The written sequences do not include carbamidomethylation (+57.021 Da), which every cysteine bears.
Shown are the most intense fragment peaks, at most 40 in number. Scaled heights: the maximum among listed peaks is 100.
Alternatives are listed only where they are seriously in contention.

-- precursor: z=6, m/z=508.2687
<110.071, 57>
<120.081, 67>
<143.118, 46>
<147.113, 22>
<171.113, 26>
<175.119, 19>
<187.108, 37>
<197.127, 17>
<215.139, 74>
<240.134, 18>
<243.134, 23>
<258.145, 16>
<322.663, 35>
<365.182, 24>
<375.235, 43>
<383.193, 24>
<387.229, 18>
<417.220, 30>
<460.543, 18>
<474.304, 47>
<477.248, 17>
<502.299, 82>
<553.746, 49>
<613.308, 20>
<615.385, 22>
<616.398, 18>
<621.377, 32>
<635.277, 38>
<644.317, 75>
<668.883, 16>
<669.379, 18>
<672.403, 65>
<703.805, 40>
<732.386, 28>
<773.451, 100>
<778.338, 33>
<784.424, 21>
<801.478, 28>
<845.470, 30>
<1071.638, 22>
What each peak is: 175.12 [y1]; 477.25 [y8++]; 613.31 [y11++]; 375.24 [b7++]; 110.07 [H immonium]; 120.08 [F immonium]
Best candidate: ISVPPVRNLHQSGFSLSGSQADDHIARR (toss-up)
Neutral mass: 3043.569 Da

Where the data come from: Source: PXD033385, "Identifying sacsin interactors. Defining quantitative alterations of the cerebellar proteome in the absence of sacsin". Species listed for the study: Homo sapiens and Mus musculus. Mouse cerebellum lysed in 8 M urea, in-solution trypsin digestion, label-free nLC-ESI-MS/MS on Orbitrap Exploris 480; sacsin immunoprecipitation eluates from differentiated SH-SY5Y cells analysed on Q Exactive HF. The sample was digested using trypsin. These are HCD spectra.